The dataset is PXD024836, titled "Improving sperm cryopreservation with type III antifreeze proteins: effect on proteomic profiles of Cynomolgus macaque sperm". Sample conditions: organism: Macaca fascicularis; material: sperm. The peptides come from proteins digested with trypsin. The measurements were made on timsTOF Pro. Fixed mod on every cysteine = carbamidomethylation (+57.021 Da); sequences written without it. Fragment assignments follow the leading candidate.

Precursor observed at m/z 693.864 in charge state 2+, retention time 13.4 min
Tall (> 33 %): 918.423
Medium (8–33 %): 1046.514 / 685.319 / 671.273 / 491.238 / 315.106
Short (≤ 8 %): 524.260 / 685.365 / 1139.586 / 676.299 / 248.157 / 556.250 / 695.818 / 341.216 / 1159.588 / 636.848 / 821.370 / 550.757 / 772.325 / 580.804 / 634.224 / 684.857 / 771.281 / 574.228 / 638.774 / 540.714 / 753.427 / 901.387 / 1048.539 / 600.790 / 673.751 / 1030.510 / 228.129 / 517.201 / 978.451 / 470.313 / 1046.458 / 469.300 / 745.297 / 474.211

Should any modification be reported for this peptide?
No, none.

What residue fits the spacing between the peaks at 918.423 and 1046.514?
The peaks are 128.091 apart, matching lysine (K) with residue mass 128.095.

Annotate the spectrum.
{"y8": 918.423, "y9": 1046.514, "internal-PGCLQD": 671.273, "y4": 491.238, "internal-PGC": 315.106, "b10": 1139.586, "y2": 248.157, "internal-PGCLQ": 556.250, "b3": 341.216, "y10": 1159.588, "y11^2": 636.848, "y7": 821.370, "prec-18^2": 684.857, "y8-17": 901.387, "b2": 228.129, "internal-CLQD": 517.201, "y4-17": 474.211}

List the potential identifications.
NILKPGCLQDTK
Confidence: almost certain

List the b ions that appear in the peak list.
b2, b3 and b10.

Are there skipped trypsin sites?
It has none.